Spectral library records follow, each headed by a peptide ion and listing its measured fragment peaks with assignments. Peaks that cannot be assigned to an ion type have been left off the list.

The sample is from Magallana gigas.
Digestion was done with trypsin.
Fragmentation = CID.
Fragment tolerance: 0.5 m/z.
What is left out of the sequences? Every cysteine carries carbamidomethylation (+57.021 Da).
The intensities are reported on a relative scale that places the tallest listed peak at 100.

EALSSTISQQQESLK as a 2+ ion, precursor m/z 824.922
347.3 (12)[y3] 383.3 (6)[b4-H2O] 476.2 (11)[y4] 571.3 (9)[b6-H2O] 589.3 (5)[b6]
604.3 (11)[y5] 668.5 (9)[y12²⁺] 684.4 (16)[b7-H2O] 685.4 (6)[b7-H2O+i] 702.2 (9)[b7]
725.0 (14)[y13²⁺] 732.4 (18)[y6] 733.5 (5)[y6+i] 771.4 (6)[b8-H2O] 789.2 (5)[b8]
860.4 (14)[y7] 861.4 (5)[y7+i] 917.4 (5)[b9] 929.5 (4)[y8-H2O] 930.4 (6)[y8-NH3]
947.4 (100)[y8] 948.4 (38)[y8+i] 1045.4 (5)[b10] 1060.5 (23)[y9] 1061.5 (8)[y9+i]
1161.5 (15)[y10] 1162.5 (6)[y10+i] 1173.5 (5)[b11] 1231.6 (6)[y11-NH3] 1248.6 (10)[y11]
1249.6 (6)[y11+i] 1302.5 (13)[b12] 1303.5 (6)[b12+i] 1335.7 (11)[y12] 1484.6 (4)[b14-H2O]
1502.5 (8)[b14] 1503.6 (4)[b14+i]
Chance of being right: 0.99

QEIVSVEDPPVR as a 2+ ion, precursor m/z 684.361
258.2 (3)[b2] 452.3 (2)[b4-H2O] 453.3 (8)[b4-NH3] 468.3 (51)[y4] 469.3 (10)[y4+i]
539.2 (2)[b5-H2O] 540.3 (4)[b5-NH3] 557.3 (2)[b5] 583.3 (9)[y5] 584.4 (2)[y5+i]
656.4 (2)[b6] 675.5 (100)[prec-H2O²⁺] 712.3 (18)[y6] 713.4 (5)[y6+i] 768.4 (2)[b7-NH3]
785.3 (2)[b7] 811.4 (9)[y7] 812.4 (3)[y7+i] 882.4 (15)[b8-H2O] 898.5 (29)[y8]
899.5 (9)[y8+i] 900.4 (15)[b8] 901.4 (6)[b8+i] 997.5 (10)[y9 or b9] 1110.6 (3)[y10]
1111.5 (2)[y10+i]
Chance of being right: 0.99

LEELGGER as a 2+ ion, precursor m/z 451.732
175.1 (4)[y1] 215.2 (26)[a2] 243.2 (35)[b2] 361.3 (8)[y3] 372.2 (18)[b3]
418.3 (40)[y4] 419.3 (6)[y4+i] 442.5 (84)[prec-H2O²⁺] 485.3 (15)[b4] 531.2 (26)[y5]
532.2 (4)[y5+i] 642.3 (3)[y6-H2O] 660.3 (100)[y6] 661.3 (16)[y6+i] 789.4 (8)[y7]
Chance of being right: 0.98

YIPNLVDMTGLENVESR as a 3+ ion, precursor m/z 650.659
249.2 (9)[a2] 262.2 (5)[y2] 277.2 (9)[b2] 391.3 (14)[y3] 490.3 (5)[y4]
552.9 (17)[b10²⁺] 601.4 (5)[b5] 604.3 (18)[y5] 605.4 (5)[y5+i] 609.4 (4)[b11²⁺]
625.7 (23)[y11²⁺] 675.5 (5)[y12²⁺] 700.4 (29)[b6] 701.4 (9)[b6+i] 716.4 (5)[y6-NH3]
733.4 (19)[y6] 734.4 (6)[y6+i] 780.6 (31)[b14²⁺] 815.4 (5)[b7] 828.6 (19)[y15-H2O²⁺]
837.6 (100)[y15²⁺] 903.4 (7)[y8] 946.4 (5)[b8] 1104.5 (5)[b10]
Chance of being right: 0.99

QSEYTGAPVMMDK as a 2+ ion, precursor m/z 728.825
524.2 (3)[y4] 592.2 (5)[b5-NH3] 593.3 (2)[b5-NH3+i] 649.3 (3)[b6-NH3] 703.3 (3)[y6-NH3]
704.5 (1)[y6-NH3+i] 720.1 (100)[prec-H2O²⁺] 791.4 (2)[y7] 792.4 (1)[y7+i] 848.4 (14)[y8]
849.4 (6)[y8+i] 949.4 (9)[y9] 950.5 (4)[y9+i] 1112.5 (2)[y10]
Chance of being right: 0.99